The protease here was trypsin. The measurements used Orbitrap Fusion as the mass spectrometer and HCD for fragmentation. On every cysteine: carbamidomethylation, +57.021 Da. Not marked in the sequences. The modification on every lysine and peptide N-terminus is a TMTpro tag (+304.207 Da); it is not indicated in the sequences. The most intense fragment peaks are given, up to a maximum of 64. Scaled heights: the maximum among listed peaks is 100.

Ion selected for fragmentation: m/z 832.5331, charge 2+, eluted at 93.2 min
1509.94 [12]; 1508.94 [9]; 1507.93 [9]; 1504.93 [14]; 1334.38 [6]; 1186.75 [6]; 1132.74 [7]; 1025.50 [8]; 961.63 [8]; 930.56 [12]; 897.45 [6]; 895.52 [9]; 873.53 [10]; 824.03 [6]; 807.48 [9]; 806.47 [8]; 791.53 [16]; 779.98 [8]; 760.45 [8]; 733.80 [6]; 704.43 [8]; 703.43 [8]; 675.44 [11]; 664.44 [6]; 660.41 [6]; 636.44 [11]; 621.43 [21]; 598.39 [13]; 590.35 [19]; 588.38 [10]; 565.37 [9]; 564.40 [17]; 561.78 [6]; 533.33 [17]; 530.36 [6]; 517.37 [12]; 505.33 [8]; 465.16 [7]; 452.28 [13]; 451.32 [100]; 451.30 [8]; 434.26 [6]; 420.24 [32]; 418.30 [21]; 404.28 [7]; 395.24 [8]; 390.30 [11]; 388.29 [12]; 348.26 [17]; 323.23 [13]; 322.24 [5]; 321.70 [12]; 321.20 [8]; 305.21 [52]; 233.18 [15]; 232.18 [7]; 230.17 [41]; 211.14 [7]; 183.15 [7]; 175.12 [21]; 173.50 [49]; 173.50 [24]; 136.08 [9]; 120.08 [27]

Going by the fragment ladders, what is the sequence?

The precursor's neutral mass is 1663.052 Da, given m/z 832.5331 and charge 2+.

y ions, from the C-terminus, starting at water plus a proton (19.018):
y1 451.32: +432.30 = K(+304.21)
y2 564.40: +113.08 = L/I
y3 621.43: +57.03 = G
y5 791.53: +170.10 = a gap (could be A + V, or G + L/I, in either order)
y7 961.63: +170.10 = a gap (could be A + V, or G + L/I, in either order)
The gap from the last y ion to the whole peptide (MH+) is 702.43, which corresponds to an open gap

Stepping through the b ions from the N-terminus, beginning from a proton (1.007):
b1 420.24: +419.23 = D with the terminal +304.21
b2 533.33: +113.09 = L/I
b3 590.35: +57.02 = G
b4 703.43: +113.08 = L/I
b5 760.45: +57.02 = G
b6 873.53: +113.08 = L/I
b7 930.56: +57.03 = G

Across the two ladders, b 930.56 to the complement of y 621.43: 113.08 = L/I

This spectrum was matched to DLGLGLGLGLK, which has a computed mass of 1663.053 Da. Telling L from I takes more than these masses.

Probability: 99%
Peak identities:
  451.32 y1
  305.21 intact tag
  420.24 b1
  621.43 y3
  590.35 b3
  533.33 b2
  564.40 y2
  791.53 y5
  930.56 b7
  675.44 a4
  873.53 b6
  760.45 b5
  961.63 y7
  703.43 b4
  505.33 a2